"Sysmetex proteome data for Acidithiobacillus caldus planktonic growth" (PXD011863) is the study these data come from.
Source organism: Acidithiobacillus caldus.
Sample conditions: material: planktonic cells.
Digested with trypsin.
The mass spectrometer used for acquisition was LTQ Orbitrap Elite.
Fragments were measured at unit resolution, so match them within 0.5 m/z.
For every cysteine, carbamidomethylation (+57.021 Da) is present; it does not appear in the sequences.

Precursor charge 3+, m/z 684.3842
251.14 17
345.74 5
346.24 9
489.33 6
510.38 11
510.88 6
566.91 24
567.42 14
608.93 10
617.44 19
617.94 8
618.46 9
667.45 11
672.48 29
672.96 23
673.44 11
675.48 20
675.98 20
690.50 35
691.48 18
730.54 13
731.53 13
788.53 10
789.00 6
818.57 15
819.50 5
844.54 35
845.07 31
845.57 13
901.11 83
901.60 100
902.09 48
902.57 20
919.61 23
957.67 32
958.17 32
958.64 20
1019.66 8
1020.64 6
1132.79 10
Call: HLILARDEAITQPSFLAR 90%
Error: -0.8 ppm
Explained intensity: 43%
Bonds covered: 7 of 17
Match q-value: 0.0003
Source protein: Small ribosomal subunit protein bS6 (rpsF, A0A1E7YYF3)
Position in protein: 87-104
Residues whose order the peaks leave open: L4-A9, P13-R18
Peak annotations: 251.14 b(2), 345.74 y(6)^2+, 489.33 y(4)-NH3, 510.38 b(9)^2+, 566.91 b(10)^2+, 672.48 y(6)-H2O or b(12)-H2O^2+, 690.50 y(6), 691.48 y(6) iso1, 818.57 y(7), 844.54 y(15)^2+, 901.11 y(16)^2+, 919.61 y(8), 957.67 y(17)^2+, 1019.66 b(9), 1020.64 b(9) iso1, 1132.79 b(10)